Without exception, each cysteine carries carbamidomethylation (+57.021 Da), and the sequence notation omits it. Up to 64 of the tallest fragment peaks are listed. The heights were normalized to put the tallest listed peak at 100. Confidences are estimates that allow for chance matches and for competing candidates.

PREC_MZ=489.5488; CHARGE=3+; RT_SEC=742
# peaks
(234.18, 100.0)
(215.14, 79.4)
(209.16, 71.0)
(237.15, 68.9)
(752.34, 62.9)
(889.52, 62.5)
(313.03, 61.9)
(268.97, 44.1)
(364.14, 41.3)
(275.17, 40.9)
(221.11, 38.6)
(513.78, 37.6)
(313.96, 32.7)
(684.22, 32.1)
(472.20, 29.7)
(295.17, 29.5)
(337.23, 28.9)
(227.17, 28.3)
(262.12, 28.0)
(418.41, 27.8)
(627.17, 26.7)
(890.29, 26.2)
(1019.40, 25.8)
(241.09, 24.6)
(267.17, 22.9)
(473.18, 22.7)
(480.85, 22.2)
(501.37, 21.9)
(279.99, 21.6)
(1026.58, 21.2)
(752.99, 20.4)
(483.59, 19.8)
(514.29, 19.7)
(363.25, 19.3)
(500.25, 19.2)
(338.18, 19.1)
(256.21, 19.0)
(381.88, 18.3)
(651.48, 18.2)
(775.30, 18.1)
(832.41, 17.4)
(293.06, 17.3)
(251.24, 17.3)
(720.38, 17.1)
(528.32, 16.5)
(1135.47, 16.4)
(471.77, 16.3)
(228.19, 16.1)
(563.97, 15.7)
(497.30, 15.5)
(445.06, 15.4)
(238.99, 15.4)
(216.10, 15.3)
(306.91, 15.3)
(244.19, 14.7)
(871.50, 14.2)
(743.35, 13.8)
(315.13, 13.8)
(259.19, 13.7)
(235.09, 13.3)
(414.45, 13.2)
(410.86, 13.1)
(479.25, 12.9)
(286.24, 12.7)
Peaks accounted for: y2+ +SK = 234.18, y3+ +E = 363.25, y5+ +CQ = 651.48, y6+ +T = 752.34, y7+ +H = 889.52, y8+ +H = 1026.58, y8++ = 513.78, y10++ +PE = 627.17, y10+++ = 418.41, y11++ +D = 684.22, b2+ +VD = 215.14, precursor-H2O+++ = 483.59
Suggested sequence: VDPEHHTCQESK
How sure: confident, 99%
Calculated mass: 1465.6256 Da; Precursor mass error: -0.7 ppm; Share of listed intensity explained: 29%; Cleavages seen: 8 of 11; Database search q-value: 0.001; Observed mass: 1465.625 Da; Residues whose order the peaks leave open: P3-E4, C8-Q9, S11-K12

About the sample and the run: Proteins were subjected to digestion with trypsin. Fragmentation = HCD. Fragment masses are of low resolution, good to about 0.5 m/z.